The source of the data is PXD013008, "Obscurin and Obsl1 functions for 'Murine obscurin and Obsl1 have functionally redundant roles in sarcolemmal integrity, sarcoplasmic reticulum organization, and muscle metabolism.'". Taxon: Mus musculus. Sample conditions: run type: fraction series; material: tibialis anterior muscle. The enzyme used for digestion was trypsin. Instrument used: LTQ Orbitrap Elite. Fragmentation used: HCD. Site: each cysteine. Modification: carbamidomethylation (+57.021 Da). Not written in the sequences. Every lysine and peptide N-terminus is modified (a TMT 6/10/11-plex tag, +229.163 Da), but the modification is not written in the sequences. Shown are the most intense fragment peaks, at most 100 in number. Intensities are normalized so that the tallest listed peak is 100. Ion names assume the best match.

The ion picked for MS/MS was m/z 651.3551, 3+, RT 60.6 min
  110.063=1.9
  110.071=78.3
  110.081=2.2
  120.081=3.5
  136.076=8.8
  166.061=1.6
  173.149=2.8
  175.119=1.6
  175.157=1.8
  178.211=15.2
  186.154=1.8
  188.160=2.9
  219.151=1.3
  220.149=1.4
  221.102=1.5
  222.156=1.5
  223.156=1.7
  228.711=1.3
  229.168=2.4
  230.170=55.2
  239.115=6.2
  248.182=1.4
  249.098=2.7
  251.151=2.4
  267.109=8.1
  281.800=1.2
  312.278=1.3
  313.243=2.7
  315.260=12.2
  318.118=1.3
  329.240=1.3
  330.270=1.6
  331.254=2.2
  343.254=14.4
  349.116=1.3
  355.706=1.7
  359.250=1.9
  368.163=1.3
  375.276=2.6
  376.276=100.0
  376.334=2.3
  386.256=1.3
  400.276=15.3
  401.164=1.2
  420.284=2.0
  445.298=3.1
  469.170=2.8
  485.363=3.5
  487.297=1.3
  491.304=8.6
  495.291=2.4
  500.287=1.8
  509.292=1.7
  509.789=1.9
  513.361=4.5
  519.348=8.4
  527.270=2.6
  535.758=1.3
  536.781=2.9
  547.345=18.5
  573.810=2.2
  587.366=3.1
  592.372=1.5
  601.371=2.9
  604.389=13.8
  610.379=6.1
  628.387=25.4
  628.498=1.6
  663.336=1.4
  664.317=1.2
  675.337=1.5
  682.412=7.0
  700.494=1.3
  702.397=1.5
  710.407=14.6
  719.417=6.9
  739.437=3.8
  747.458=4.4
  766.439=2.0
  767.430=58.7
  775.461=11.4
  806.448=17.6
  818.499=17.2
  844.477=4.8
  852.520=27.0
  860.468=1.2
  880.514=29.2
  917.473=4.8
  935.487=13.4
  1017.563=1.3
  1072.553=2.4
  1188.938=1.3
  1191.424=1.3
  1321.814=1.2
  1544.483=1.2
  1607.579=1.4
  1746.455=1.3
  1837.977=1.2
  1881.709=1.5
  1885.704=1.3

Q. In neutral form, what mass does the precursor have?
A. Evaluating 3 × (m/z − 1.00728) gives 1951.043 Da.

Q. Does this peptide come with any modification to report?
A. Modifications to report: none.

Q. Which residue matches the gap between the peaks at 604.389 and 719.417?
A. That is a gap of 115.028, so it matches aspartate (D) (residue mass 115.027).

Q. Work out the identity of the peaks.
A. imm(H) = 110.07; imm(F) = 120.08; imm(Y) = 136.08; int LH-CO = 223.16; whole tag = 230.17; int HE-CO = 239.12; int HE-H2O = 249.10; int LH = 251.15; int HE = 267.11; a(1) = 315.26; b(1) = 343.25; y(1)-NH3 = 359.25; int GFY = 368.16; y(1) = 376.28; b(2) = 400.28; int HESD = 469.17; y(2) = 491.30; b(7)-H2O++ = 500.29; b(7)++ = 509.29; b(7)++ 13C = 509.79; a(3) = 519.35; y(7)++ = 536.78; b(3) = 547.35; b(8)++ = 573.81; y(3)-NH3 = 587.37; y(3) = 604.39; a(4) = 682.41; y(4)-NH3 = 702.40; b(4) = 710.41; y(4) = 719.42; a(5) = 739.44; b(5) = 767.43; y(5) = 806.45; a(6) = 852.52; b(6) = 880.51; y(6)-H2O = 917.47; y(6) = 935.49; b(7) = 1017.56; y(7) = 1072.55

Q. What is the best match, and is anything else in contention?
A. LGFYGLHESDLDK (99%)

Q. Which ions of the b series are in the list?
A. b1, b2, b3, b4, b5, b6, b7 and b8.